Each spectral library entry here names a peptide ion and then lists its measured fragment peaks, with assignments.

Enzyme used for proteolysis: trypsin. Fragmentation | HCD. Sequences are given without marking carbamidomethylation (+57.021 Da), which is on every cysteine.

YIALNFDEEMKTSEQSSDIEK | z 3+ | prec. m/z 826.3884
#1 173.294|67
#2 185.129|68 "int. IA"
#3 210.025|97
#4 226.468|65
#5 249.160|1000 "a2"
#6 258.145|93 "y2-H2O"
#7 276.156|111 "y2"
#8 277.154|296 "b2"
#9 281.935|58
#10 348.192|181 "b3"
#11 389.240|70 "y3"
#12 678.335|109 "y6"
#13 821.388|85
#14 878.376|104 "y15++"
#15 935.423|83 "y8"
#16 951.924|121 "y16++"
#17 1008.941|174 "y17++"
#18 1022.474|145 "y9"
#19 1065.471|79 "y18++"
#20 1066.478|89
#21 1101.000|239 "y19++"
#22 1101.503|440 "b19++"
#23 1123.503|229 "y10"
#24 1251.592|104 "y11"
#25 1252.595|115 "y11 isotope"
#26 1359.256|66
#27 1381.620|64
#28 1383.622|89
Chance of being right: 99%

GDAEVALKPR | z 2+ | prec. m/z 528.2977
#1 110.072|119
#2 110.830|40
#3 120.081|200
#4 127.050|47
#5 129.103|344
#6 130.087|50
#7 136.076|292
#8 141.104|42
#9 142.143|40
#10 147.113|90
#11 151.013|45
#12 152.387|47
#13 157.135|58
#14 173.057|133 "b2"
#15 173.092|61 "int. AE-CO"
#16 173.129|92
#17 175.120|113 "y1"
#18 187.072|47 "int. DA"
#19 200.141|51
#20 201.088|277 "int. AE"
#21 201.124|179 "int. EV-CO"
#22 210.026|45
#23 229.119|62 "int. EV"
#24 244.094|302 "b3"
#25 249.160|69
#26 255.145|83 "y2-NH3"
#27 258.144|39
#28 272.172|261 "y2"
#29 300.155|51 "int. AEV"
#30 342.233|165 "y6++"
#31 345.139|75 "a4"
#32 346.184|74
#33 373.137|271 "b4"
#34 397.750|84 "y7-H2O++"
#35 400.271|234 "y3"
#36 442.271|186 "y8++"
#37 454.196|51 "b5-H2O"
#38 472.205|64 "b5"
#39 513.352|354 "y4"
#40 557.271|58
#41 584.390|1000 "y5"
#42 670.349|44
#43 683.459|564 "y6"
#44 697.371|42
#45 799.367|54
#46 812.509|255 "y7"
#47 813.498|95
#48 883.540|59 "y8"
Chance of being right: 99%

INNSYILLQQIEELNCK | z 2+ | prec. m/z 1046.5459
#1 187.399|188
#2 211.045|218
#3 227.175|310 "int. IL"
#4 228.135|459 "b2"
#5 298.117|219
#6 307.142|376 "y2"
#7 365.146|224 "int. NSY"
#8 421.190|503 "y3"
#9 479.195|221
#10 534.269|416 "y4"
#11 575.249|443 "b5-NH3"
#12 592.275|440 "b5"
#13 619.053|190
#14 663.306|448 "y5"
#15 671.306|279
#16 688.348|256
#17 705.360|212 "b6"
#18 792.370|450 "y6"
#19 905.442|606 "y7"
#20 918.545|374
#21 1016.462|240 "y8-NH3"
#22 1033.501|353 "y8"
#23 1144.531|344 "y9-NH3"
#24 1161.551|498 "y9"
#25 1206.642|445
#26 1207.650|516
#27 1274.621|940 "y10"
#28 1305.696|375
#29 1387.730|1000 "y11"
#30 1388.713|450
#31 1491.810|325
#32 1500.797|558 "y12"
Chance of being right: 99%

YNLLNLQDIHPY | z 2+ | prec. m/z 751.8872
#1 156.077|90
#2 160.087|83
#3 171.114|162
#4 192.698|72
#5 199.181|169 "int. LL-CO"
#6 200.140|93 "int. NL-CO"
#7 201.124|122
#8 225.098|308
#9 227.176|107 "int. LL"
#10 228.137|183 "int. NL"
#11 233.092|103
#12 261.087|136 "b2-NH3"
#13 278.114|1000 "b2"
#14 279.135|226 "y2"
#15 341.218|92 "int. NLL"
#16 346.179|103
#17 391.200|324 "b3"
#18 398.179|106
#19 416.192|225 "y3"
#20 528.276|105
#21 721.363|169
#22 742.363|87
#23 742.857|201
#24 850.405|115
#25 885.452|116 "y7"
#26 974.142|95
#27 999.505|189 "y8"
#28 1000.473|142
#29 1277.600|95
#30 1278.621|168
#31 1364.639|164
Chance of being right: 99%

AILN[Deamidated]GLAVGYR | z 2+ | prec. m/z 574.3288
#1 120.081|305
#2 129.103|206
#3 130.086|74
#4 136.076|190 "imm. Y"
#5 143.118|77
#6 147.113|117
#7 157.134|1000 "a2"
#8 158.092|66 "y1-NH3"
#9 159.092|115
#10 171.077|232
#11 173.129|161
#12 175.120|119 "y1"
#13 183.111|56
#14 185.129|364 "b2"
#15 186.088|60
#16 186.124|171
#17 201.125|156
#18 204.136|63
#19 212.103|109
#20 214.120|62
#21 219.081|184
#22 227.177|57 "int. IL"
#23 244.110|69
#24 249.160|67
#25 283.142|184
#26 284.173|74
#27 286.142|80 "int. LN[Deamidated]G"
#28 322.040|57
#29 343.363|55
#30 357.180|99 "int. N[Deamidated]GLA"
#31 390.215|136
#32 395.208|199 "y3"
#33 425.234|73
#34 470.266|54 "b5"
#35 492.266|71
#36 494.276|160 "y4"
#37 555.359|135
#38 565.309|283 "y5"
#39 596.315|68
#40 678.397|104 "y6"
#41 735.417|624 "y7"
#42 805.528|92
#43 807.413|150
#44 850.442|646 "y8"
#45 963.527|618 "y9"
#46 1078.572|83
Chance of being right: 99%